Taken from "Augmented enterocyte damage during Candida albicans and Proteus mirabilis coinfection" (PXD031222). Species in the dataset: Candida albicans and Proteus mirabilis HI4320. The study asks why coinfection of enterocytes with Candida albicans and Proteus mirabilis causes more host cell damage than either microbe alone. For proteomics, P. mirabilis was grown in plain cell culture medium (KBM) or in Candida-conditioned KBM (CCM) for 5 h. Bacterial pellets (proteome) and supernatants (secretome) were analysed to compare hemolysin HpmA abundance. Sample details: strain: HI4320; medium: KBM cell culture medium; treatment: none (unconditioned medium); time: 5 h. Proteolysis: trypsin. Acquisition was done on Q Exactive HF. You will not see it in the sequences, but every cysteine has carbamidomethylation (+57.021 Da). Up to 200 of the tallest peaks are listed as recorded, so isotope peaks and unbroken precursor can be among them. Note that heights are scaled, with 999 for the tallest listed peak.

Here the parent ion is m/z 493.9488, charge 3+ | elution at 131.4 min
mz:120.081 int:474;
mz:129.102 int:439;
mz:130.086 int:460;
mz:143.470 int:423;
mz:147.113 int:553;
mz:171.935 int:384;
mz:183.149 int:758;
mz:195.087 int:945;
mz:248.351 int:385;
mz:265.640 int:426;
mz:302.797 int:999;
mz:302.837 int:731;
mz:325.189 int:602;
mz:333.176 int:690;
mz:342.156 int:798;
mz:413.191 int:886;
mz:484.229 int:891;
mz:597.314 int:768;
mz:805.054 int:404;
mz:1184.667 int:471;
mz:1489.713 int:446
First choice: GHFAALPLNLLGEK, almost certain, 99%
Elemental formula: C69H110N18O18; Calculated mass: 1478.8245 Da; Precursor mass error: +0.0 ppm; Matched intensity: 58%; Backbone bonds with an ion: 7 of 13; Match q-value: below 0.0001; Protein: Phosphoserine aminotransferase (serC, B4ET24); Residues: 78-91; Precursor neutral mass: 1478.825 Da
Assigned peaks: b2 = 195.087, b5 = 484.229, b4 = 413.191, b3 = 342.156, b6 = 597.314, y3 = 333.176, internal PLN = 325.189, y1 = 147.113, F immonium = 120.081, y1-NH3 = 130.086, y1-H2O = 129.102